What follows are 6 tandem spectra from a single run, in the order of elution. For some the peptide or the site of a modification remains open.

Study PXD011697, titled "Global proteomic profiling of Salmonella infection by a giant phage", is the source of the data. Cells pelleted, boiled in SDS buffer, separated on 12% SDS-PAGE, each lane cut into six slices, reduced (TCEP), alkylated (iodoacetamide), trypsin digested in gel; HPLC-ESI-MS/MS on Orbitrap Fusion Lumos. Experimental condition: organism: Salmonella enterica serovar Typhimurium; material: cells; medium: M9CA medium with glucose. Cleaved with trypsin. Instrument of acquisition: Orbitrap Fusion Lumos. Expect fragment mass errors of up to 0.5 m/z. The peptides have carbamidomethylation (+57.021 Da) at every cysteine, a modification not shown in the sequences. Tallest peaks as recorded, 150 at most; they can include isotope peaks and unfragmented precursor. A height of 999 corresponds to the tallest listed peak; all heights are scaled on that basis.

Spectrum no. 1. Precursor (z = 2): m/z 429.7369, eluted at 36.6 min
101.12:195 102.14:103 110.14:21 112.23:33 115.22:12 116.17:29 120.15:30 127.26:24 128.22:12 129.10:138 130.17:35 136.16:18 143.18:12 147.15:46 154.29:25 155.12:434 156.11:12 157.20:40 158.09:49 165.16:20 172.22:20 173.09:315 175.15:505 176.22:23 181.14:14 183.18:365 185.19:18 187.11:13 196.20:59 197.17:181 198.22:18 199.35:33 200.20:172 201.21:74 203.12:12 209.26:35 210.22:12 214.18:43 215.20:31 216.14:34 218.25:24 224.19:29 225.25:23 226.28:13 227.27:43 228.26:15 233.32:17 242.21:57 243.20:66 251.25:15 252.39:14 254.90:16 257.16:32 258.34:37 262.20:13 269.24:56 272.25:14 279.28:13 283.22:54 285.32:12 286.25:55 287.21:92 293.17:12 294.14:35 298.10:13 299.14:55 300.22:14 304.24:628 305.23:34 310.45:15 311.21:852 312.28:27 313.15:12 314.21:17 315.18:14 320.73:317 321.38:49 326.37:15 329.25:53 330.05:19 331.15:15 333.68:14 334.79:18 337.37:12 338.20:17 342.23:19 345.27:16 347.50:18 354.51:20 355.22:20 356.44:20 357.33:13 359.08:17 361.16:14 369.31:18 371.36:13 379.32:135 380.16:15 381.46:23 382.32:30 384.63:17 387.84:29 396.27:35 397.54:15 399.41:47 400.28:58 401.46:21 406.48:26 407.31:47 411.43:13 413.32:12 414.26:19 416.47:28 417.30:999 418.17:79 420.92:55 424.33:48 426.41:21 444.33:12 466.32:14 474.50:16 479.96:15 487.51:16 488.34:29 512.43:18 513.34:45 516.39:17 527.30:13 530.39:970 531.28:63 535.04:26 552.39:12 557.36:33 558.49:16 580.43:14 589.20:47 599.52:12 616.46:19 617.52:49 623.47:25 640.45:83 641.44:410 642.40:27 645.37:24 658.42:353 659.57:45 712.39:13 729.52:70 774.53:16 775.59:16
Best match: EAQLLER - strong, 90%
Stretches of unproven order: none
Interpreted peaks: 157.20: y(1)-H2O+, 173.09: a(2)+, 175.15: y(1)+, 183.18: b(2)-H2O+, 286.25: y(2)-H2O+, 287.21: y(2)-NH3+, 304.24: y(2)+, 311.21: b(3)-H2O+, 329.25: b(3)+, 400.28: y(3)-NH3+, 401.46: y(3)-NH3+ M+1, 417.30: y(3)+, 418.17: y(3)+ M+1, 424.33: b(4)-H2O+, 513.34: y(4)-NH3+, 530.39: y(4)+, 531.28: y(4)+ M+1, 640.45: y(5)-H2O+, 641.44: y(5)-NH3+, 642.40: y(5)-NH3+ M+1, 658.42: y(5)+, 659.57: y(5)+ M+1, 729.52: y(6)+

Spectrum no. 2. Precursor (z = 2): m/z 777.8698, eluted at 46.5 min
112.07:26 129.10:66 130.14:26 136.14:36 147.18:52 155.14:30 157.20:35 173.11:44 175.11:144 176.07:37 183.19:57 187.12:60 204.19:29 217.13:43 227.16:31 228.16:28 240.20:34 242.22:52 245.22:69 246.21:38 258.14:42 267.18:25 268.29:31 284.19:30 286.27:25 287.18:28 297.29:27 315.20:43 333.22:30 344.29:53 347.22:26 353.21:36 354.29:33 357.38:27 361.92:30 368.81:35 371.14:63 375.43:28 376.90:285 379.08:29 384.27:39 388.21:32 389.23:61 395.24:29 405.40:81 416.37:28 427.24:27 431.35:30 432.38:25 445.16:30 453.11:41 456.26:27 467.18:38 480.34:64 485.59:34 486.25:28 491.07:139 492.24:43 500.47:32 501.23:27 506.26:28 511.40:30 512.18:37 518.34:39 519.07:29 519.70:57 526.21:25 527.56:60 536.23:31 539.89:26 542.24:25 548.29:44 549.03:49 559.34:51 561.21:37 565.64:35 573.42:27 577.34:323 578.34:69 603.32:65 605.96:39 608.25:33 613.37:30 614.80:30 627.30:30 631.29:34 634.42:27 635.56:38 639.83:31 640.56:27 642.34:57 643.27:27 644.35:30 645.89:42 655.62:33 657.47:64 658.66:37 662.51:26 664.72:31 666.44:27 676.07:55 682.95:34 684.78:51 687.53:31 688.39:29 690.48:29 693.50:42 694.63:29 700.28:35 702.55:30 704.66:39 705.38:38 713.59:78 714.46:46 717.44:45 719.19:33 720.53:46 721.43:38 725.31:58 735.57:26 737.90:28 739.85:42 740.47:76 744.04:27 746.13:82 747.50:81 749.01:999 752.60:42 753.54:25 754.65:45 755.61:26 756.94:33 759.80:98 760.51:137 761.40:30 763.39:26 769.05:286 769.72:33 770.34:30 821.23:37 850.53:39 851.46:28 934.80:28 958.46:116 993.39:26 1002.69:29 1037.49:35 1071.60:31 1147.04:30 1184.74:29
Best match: not identified

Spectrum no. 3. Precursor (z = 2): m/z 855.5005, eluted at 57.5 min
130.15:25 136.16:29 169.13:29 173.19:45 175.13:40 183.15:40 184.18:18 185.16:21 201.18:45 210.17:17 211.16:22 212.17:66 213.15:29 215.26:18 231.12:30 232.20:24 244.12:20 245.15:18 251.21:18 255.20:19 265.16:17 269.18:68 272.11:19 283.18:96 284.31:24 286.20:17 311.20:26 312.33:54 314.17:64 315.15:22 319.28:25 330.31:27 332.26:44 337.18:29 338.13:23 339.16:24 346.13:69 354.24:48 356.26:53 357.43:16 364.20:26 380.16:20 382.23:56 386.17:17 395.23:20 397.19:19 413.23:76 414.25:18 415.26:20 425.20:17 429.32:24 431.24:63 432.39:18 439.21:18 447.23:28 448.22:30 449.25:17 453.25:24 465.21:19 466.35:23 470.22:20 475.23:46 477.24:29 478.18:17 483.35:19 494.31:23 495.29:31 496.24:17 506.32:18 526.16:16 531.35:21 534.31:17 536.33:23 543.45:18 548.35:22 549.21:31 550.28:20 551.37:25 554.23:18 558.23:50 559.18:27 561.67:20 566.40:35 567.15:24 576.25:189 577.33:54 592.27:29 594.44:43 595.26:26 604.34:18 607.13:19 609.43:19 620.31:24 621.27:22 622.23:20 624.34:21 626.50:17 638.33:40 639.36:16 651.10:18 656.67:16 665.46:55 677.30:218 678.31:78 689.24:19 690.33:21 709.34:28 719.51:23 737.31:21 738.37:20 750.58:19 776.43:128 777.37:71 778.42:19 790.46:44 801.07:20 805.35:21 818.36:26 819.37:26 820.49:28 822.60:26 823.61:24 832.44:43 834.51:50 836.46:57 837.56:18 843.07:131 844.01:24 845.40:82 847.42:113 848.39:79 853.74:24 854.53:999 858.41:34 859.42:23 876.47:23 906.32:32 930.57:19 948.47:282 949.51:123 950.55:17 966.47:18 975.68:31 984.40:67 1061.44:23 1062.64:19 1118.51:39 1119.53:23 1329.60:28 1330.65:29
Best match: unknown

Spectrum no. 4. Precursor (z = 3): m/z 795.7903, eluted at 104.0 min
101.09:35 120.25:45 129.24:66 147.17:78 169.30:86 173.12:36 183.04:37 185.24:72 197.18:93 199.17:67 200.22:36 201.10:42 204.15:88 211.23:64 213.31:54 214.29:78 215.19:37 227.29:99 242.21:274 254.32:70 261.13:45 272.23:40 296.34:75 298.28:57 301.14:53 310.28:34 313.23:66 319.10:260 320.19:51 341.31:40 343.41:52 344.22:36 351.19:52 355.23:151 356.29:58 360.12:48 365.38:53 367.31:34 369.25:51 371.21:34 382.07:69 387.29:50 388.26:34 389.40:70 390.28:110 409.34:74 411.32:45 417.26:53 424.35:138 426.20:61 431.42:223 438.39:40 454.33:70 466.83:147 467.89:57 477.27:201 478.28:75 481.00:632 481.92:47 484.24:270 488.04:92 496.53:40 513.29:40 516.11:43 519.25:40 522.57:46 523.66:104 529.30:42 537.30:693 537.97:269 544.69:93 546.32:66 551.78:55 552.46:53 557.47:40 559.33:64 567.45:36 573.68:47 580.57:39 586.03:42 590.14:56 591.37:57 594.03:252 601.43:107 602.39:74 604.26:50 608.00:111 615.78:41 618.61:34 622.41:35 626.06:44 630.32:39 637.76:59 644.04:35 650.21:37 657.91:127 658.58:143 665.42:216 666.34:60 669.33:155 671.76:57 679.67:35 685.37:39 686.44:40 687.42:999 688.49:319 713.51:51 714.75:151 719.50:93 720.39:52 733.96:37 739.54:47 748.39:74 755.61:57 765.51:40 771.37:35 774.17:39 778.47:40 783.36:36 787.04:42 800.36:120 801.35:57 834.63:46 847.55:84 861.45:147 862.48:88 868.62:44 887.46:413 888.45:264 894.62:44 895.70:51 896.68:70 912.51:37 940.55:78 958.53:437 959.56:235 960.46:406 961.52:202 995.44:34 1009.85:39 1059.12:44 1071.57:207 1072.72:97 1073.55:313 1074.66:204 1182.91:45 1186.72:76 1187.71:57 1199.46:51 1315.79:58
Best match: no peptide assigned

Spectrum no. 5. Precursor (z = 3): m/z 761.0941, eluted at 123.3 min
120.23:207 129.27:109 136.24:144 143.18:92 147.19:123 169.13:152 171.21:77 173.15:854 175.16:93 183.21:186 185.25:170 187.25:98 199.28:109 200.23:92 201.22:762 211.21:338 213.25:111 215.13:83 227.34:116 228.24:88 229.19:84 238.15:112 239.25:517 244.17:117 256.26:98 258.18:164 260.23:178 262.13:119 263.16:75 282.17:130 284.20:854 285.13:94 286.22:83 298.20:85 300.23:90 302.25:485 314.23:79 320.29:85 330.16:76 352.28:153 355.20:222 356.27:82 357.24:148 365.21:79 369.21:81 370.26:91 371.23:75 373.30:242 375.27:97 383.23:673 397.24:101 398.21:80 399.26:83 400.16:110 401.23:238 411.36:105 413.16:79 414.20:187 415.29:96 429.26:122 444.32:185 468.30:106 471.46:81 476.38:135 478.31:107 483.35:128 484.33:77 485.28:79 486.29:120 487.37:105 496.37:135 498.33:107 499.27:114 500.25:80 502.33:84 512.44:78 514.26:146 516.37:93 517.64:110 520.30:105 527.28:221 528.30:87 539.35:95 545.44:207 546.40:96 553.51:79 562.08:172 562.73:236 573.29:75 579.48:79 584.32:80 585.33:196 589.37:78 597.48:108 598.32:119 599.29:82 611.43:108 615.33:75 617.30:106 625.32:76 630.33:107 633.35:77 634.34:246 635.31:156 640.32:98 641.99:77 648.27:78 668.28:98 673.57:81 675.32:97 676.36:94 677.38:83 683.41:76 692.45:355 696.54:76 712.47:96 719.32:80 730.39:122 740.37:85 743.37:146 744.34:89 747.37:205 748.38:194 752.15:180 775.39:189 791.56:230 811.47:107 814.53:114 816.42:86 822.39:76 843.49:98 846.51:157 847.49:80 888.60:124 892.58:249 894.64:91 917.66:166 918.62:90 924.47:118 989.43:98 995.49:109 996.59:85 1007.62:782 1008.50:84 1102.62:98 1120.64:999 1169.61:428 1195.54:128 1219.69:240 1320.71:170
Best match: not identified

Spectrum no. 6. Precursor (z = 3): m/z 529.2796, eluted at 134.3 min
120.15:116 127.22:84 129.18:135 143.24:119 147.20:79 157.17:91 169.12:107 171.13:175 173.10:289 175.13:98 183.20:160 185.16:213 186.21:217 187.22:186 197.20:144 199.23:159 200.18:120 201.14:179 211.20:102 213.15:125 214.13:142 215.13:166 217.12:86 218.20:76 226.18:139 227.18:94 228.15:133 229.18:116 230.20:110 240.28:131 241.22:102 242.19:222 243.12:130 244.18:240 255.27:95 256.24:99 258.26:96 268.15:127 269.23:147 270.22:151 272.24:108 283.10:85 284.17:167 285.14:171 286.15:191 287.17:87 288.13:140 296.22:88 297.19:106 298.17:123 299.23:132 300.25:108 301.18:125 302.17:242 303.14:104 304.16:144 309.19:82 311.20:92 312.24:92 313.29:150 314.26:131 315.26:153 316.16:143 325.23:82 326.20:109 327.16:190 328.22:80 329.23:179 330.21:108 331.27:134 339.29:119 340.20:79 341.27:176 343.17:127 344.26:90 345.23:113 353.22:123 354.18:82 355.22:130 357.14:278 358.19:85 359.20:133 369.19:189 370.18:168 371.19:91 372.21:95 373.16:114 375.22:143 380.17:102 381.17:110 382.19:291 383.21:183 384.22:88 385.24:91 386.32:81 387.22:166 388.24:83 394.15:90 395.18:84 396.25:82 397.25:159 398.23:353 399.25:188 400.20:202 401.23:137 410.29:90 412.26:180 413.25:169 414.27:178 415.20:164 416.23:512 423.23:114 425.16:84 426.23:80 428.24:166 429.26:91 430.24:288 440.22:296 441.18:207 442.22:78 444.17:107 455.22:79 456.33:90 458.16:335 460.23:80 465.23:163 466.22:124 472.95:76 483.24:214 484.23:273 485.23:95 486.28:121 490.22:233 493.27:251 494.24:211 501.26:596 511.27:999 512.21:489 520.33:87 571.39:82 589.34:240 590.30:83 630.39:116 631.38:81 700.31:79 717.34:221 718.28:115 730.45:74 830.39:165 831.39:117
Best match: no reliable match